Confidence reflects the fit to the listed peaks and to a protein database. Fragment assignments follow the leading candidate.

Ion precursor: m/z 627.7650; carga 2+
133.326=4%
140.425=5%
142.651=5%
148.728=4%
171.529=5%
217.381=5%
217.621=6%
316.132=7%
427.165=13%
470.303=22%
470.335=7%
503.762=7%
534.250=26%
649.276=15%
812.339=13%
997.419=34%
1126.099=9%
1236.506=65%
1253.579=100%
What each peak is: 534.250 y4 | 649.276 y5 | 812.339 y6 | 997.419 y8 | 316.132 y5-H2O²⁺
Peptide: QEGQYDETER
Probability correct: 0.90
Not ruled out: none in contention
PTMs: none
Molecular formula: C50H75N15O23
Matched intensity: 27%
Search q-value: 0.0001
Residues whose order the peaks leave open: Q1-E2, G3-Q4, E7-R10

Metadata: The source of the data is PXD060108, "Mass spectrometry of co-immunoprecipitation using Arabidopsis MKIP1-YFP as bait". Source organism: Arabidopsis thaliana. Conditions of this sample: strain: Col-0; extract: anti-YFP co-immunoprecipitate. Digestion was done with trypsin. Recorded on Q Exactive. Fragment m/z values are singly charged equivalents where a charge could be assigned, and as recorded otherwise.